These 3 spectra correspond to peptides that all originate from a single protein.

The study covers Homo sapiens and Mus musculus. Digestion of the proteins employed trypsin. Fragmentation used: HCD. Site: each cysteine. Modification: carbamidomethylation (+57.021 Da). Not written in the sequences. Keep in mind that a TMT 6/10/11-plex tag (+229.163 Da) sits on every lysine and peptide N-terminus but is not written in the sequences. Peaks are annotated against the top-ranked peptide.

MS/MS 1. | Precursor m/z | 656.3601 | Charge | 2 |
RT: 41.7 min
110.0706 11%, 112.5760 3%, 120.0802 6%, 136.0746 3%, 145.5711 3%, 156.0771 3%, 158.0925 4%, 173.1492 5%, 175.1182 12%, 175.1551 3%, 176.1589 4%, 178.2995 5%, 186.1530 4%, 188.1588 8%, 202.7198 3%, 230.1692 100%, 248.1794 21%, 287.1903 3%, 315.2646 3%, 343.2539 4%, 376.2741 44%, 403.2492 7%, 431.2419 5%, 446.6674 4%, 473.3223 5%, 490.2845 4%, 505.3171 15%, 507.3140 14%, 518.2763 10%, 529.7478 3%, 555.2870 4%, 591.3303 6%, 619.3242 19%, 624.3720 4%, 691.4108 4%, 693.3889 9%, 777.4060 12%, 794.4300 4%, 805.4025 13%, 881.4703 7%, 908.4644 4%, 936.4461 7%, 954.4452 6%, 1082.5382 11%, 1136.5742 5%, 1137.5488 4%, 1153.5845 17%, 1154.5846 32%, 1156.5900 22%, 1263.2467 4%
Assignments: 230.1692 = whole tag, 287.1903 = b1, 376.2741 = y1, 403.2492 = a3, 431.2419 = b3, 490.2845 = y2-NH3, 507.3140 = y2, 518.2763 = b4, 591.3303 = a5, 619.3242 = b5, 693.3889 = y3, 777.4060 = y4-NH3, 794.4300 = y4, 805.4025 = b6, 881.4703 = y5, 936.4461 = b7
Assignment: GGSSTWMK
Estimated confidence: 99%

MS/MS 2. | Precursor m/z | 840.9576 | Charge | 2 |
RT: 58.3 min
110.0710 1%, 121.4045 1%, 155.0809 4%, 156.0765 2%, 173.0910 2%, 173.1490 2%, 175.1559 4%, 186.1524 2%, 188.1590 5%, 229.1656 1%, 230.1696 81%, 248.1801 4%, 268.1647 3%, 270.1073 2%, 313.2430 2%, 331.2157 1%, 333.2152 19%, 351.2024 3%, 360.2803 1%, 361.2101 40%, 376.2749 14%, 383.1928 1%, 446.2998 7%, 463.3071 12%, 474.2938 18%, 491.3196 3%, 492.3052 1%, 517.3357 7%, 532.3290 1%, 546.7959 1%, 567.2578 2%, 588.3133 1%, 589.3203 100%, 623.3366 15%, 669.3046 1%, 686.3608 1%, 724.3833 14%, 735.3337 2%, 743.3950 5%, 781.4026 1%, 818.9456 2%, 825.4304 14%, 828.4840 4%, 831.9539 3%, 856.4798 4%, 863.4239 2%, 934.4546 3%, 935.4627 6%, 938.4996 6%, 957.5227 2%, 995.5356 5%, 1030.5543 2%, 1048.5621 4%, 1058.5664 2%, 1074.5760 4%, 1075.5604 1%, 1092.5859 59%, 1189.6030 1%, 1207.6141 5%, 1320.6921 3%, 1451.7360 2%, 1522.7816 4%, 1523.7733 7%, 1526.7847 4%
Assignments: 155.0809 = internal PG, 230.1696 = whole tag, 268.1647 = internal PGL, 270.1073 = internal DPG, 333.2152 = a1, 361.2101 = b1, 376.2749 = y1, 383.1928 = internal LDPG, 446.2998 = a2, 463.3071 = y2, 474.2938 = b2, 546.7959 = y8^2+, 589.3203 = b3, 623.3366 = y3, 724.3833 = y4, 743.3950 = b5, 825.4304 = y5, 828.4840 = a6, 831.9539 = prec-H2O^2+, 856.4798 = b6, 957.5227 = b7, 995.5356 = y7, 1058.5664 = b8, 1074.5760 = y8-H2O, 1075.5604 = y8-NH3, 1092.5859 = y8, 1189.6030 = y9-H2O, 1207.6141 = y9, 1320.6921 = y10
Assignment: MLDPGLTTCSK
Estimated confidence: 99%

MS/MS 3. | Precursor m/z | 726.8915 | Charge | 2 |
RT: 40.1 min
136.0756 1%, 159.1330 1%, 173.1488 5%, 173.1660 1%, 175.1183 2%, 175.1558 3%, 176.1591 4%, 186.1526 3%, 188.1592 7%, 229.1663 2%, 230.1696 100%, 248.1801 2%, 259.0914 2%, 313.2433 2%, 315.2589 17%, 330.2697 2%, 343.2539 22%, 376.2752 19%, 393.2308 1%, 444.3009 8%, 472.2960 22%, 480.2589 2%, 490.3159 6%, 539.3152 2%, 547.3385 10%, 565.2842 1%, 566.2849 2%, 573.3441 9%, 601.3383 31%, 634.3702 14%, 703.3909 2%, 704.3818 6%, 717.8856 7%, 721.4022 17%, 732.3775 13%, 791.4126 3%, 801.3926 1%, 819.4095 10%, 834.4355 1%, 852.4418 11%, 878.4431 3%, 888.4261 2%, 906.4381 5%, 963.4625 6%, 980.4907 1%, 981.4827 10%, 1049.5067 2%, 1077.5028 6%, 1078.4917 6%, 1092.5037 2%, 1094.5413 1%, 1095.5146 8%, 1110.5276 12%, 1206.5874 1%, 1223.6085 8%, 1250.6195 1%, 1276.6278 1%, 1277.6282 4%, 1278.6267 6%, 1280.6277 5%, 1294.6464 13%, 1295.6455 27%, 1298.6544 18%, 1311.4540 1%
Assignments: 230.1696 = whole tag, 259.0914 = internal EE, 315.2589 = a1, 343.2539 = b1, 376.2752 = y1, 444.3009 = a2, 472.2960 = b2, 490.3159 = y2, 547.3385 = y3, 573.3441 = a3, 601.3383 = b3, 634.3702 = y4, 703.3909 = y5-H2O, 704.3818 = y5-NH3, 717.8856 = prec-H2O^2+, 721.4022 = y5, 732.3775 = b4, 791.4126 = a5, 801.3926 = b5-H2O, 819.4095 = b5, 834.4355 = y6-H2O, 852.4418 = y6, 878.4431 = a6, 888.4261 = b6-H2O, 906.4381 = b6, 963.4625 = b7, 981.4827 = y7, 1049.5067 = a8, 1077.5028 = b8, 1110.5276 = y8
Assignment: LEEMSSGNK
Estimated confidence: 99%

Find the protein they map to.
CCAAT/enhancer-binding protein zeta (Cebpz, P53569, Mus musculus).

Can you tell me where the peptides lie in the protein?
GGSSTWMK (229-236), LEEMSSGNK (315-323), MLDPGLTTCSK (552-562).

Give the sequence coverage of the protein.
Coverage 3% (28/1052 residues).